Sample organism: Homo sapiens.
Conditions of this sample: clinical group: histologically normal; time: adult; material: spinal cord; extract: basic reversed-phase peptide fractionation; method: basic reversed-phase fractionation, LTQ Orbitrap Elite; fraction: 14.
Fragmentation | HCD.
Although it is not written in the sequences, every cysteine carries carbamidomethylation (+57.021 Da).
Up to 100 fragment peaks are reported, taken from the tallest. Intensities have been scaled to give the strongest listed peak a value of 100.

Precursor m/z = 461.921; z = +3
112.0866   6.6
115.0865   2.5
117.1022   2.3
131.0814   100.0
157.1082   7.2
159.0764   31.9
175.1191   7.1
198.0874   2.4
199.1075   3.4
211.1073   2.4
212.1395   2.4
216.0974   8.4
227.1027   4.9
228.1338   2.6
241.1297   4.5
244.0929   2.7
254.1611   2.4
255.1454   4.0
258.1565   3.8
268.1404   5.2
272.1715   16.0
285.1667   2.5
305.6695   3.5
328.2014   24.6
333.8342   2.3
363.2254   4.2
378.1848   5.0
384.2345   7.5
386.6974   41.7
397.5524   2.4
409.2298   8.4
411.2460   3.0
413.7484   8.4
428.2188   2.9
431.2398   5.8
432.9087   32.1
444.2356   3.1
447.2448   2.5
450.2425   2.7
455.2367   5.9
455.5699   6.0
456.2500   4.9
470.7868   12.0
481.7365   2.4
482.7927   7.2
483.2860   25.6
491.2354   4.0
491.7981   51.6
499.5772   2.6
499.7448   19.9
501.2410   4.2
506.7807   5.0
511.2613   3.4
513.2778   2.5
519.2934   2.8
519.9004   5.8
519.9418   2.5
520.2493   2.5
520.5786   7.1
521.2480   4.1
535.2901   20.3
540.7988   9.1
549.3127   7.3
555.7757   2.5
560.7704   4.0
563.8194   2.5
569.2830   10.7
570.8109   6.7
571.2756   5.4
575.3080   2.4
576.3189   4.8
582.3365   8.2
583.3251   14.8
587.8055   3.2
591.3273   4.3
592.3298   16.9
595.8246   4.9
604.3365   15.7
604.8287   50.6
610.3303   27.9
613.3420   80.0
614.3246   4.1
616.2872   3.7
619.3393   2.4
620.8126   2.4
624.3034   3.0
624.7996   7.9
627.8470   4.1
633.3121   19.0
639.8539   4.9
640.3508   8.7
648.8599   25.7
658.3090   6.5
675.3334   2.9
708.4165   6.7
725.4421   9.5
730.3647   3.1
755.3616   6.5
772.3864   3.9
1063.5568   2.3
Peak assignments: 175.1191: y1+ +R; 272.1715: y2+ +P; 725.4421: y6+; 363.2254: y6++; 491.7981: y8++ +TR; 549.3127: y9++ +D; 613.3420: y11++ +GA; 409.2298: y11+++; 648.8599: y12++ +A; 432.9087: y12+++; 159.0764: b2+ +SA; 216.0974: b3+ +G; 157.1082: y1-H2O+; 254.1611: y2-H2O+; 255.1454: y2-NH3+; 411.2460: y3-NH3+; 708.4165: y6-NH3+; 482.7927: y8-H2O++; 483.2860: y8-NH3++; 540.7988: y9-NH3++; 576.3189: y10-NH3++; 604.3365: y11-H2O++; 604.8287: y11-NH3++; 639.8539: y12-H2O++; 640.3508: y12-NH3++; 198.0874: b3-H2O+; 131.0814: a2+; 199.1075: internal PT; 244.0929: internal GAD; 258.1565: internal TR; 112.0866: imm(R-NH3)
Possible identities: {"SAGADTRPTVRPR": "confident"}
Elemental formula: C56H98N22O19
Theoretical neutral mass: 1382.7379 Da
Intensity explained: 55%
Backbone bonds with an ion: 8 of 12
Protein match: NADH dehydrogenase [ubiquinone] iron-sulfur protein 3, mitochondrial (NDUFS3, O75489)
Position in protein: 38-50
Species: Homo sapiens
Neutral mass: 1382.741 Da